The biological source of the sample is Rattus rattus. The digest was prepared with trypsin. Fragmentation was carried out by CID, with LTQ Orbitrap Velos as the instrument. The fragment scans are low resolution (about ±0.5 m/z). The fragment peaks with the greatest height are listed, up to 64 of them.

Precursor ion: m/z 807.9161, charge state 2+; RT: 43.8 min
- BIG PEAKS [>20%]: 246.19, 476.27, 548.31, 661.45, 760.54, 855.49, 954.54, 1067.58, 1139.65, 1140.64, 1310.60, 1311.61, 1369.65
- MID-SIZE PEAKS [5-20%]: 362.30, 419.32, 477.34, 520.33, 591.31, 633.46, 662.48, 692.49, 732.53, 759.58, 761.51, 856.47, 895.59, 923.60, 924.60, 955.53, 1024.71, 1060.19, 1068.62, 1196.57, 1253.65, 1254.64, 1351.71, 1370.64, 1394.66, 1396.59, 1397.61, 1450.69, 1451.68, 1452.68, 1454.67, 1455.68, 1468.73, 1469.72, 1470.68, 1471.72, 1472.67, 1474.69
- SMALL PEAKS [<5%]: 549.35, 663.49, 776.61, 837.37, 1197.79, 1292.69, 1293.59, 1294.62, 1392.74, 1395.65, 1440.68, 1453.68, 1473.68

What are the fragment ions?
* 246.19 = y2 +AR
* 476.27 = y4 +TE
* 591.31 = y5 +D
* 692.49 = y6 +T
* 855.49 = y7 +Y
* 954.54 = y8 +V
* 1067.58 = y9 +L
* 1196.57 = y10 +E
* 1253.65 = y11 +G
* 362.30 = b1 +[iTRAQ8plex]-G
* 419.32 = b2 +G
* 548.31 = b3 +E
* 661.45 = b4 +L
* 760.54 = b5 +V
* 923.60 = b6 +Y
* 1024.71 = b7 +T
* 1139.65 = b8 +D
* 1369.65 = b10 +TE
* 1440.68 = b11 +A
* 837.37 = y7-H2O
* 1351.71 = b10-H2O
* 520.33 = a3
* 633.46 = a4
* 732.53 = a5
* 895.59 = a6
* 477.34 = y4 13C
* 549.35 = b3 13C
* 662.48 = b4 13C
* 761.51 = b5 13C
* 856.47 = y7 13C
* 924.60 = b6 13C
* 955.53 = y8 13C
* 1068.62 = y9 13C
* 1140.64 = b8 13C
* 1254.64 = y11 13C
* 1370.64 = b10 13C

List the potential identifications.
#1 [iTRAQ8plex]-GGELVYTDTEAR [99%]

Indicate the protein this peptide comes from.
Plectin (Plec, P30427, Rattus norvegicus), residues 3031 to 3042 (other genes whose proteins hold it: 1).

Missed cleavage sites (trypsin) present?
Missed sites: 0.

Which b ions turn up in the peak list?
b1, b2, b3, b4, b5, b6, b7, b8, b10 and b11.

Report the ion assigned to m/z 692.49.
The ion y6 accounts for m/z 692.49: the last 6 residues (TDTEAR), charge 1+.